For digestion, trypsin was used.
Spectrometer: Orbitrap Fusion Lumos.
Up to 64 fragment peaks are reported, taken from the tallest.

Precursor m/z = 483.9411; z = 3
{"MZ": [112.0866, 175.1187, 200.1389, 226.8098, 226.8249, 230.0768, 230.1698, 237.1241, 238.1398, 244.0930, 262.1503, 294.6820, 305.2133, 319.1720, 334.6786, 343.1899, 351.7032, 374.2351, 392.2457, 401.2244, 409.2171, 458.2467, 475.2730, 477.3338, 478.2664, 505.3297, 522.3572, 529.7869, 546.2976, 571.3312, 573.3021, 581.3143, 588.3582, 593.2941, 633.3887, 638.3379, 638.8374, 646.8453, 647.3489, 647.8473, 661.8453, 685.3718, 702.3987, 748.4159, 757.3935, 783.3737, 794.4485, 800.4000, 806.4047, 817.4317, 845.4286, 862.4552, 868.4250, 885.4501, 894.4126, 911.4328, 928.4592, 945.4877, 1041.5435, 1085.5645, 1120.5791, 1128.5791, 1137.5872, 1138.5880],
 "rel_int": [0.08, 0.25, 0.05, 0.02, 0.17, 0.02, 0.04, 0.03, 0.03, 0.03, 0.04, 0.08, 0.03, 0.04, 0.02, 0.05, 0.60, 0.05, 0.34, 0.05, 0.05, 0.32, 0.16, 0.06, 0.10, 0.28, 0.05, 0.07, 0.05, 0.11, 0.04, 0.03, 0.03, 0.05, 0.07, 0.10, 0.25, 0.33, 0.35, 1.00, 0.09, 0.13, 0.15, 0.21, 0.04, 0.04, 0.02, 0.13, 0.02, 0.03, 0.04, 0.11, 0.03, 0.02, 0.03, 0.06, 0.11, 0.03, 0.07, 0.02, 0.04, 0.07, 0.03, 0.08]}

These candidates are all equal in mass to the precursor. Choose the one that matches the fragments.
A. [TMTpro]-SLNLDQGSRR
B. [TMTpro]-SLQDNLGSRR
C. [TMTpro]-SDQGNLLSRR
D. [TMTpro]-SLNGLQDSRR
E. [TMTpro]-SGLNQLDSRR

It is B, [TMTpro]-SLQDNLGSRR.

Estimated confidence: high
Assigned peaks: 112.09 immonium R-NH3, 175.12 y1, 230.08 int(DN), 238.14 y4²⁺, 244.09 int(QD), 294.68 y5²⁺, 305.21 whole tag, 343.19 y6-NH3²⁺, 351.70 y6²⁺, 392.25 b1, 401.22 y3-NH3, 409.22 y7²⁺, 458.25 y4-NH3, 475.27 y4, 477.33 a2, 478.27 precursor-NH3³⁺, 505.33 b2, 529.79 y9²⁺, 571.33 y5-NH3, 588.36 y5, 633.39 b3, 685.37 y6-NH3, 702.40 y6, 748.42 b4, 800.40 y7-NH3, 817.43 y7, 845.43 b5-NH3, 862.46 b5, 928.46 y8-NH3, 945.49 y8, 1041.54 y9-NH3